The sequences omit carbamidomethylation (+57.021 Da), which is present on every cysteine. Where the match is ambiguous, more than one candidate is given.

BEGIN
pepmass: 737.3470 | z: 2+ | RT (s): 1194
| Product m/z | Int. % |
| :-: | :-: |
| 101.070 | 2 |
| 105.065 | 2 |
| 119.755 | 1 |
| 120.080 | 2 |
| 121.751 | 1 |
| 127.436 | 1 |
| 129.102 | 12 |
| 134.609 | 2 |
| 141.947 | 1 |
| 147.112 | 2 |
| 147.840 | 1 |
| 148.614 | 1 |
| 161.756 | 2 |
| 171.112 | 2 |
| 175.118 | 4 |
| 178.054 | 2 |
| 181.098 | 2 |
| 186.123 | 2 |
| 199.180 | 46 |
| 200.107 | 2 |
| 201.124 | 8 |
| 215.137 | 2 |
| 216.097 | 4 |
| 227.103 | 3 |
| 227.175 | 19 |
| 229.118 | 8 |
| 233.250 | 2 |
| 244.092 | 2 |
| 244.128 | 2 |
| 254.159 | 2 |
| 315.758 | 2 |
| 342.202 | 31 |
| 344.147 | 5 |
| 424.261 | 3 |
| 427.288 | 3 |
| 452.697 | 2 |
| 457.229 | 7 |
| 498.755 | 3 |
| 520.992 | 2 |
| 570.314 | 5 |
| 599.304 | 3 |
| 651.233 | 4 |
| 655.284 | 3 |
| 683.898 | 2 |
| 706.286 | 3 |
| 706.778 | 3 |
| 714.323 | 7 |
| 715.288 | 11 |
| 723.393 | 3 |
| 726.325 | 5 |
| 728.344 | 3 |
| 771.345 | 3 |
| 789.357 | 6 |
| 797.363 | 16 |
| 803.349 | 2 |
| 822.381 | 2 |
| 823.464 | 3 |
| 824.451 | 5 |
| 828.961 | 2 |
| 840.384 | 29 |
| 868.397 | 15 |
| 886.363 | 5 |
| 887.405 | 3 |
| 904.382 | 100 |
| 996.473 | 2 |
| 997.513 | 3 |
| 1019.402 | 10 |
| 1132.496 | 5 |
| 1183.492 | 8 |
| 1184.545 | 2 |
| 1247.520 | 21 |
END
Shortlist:
#1 LLDLDPRPTM[Oxidation]DGD - fair, 65%
Observed mass: 1472.679 Da
Marked peaks: 199.180: a2, 201.124: internal LD-28, 227.175: b2, 229.118: internal LD, 254.159: internal PR, 342.202: b3, 344.147: internal DLD, 452.697: y8^2+, 457.229: internal LDLD, 570.314: b5, 651.233: y6, 714.323: internal PRPTM[Oxidation]D, 728.344: precursor-18^2+, 823.464: b7, 840.384: y8-64, 886.363: y8-18, 904.382: y8, 1019.402: y9, 1132.496: y10, 1247.520: y11

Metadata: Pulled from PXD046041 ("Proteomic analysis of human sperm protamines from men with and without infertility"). The sample material stems from Homo sapiens. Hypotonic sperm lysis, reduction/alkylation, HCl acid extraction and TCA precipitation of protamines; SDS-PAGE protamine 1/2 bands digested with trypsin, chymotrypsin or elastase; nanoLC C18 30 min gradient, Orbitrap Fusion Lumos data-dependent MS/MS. Sample conditions: material: sperm; extract: acid-extracted protamines, gel bands of protamine 1 and 2. The protein sample was treated with trypsin for digestion. The instrument was Orbitrap Fusion Lumos.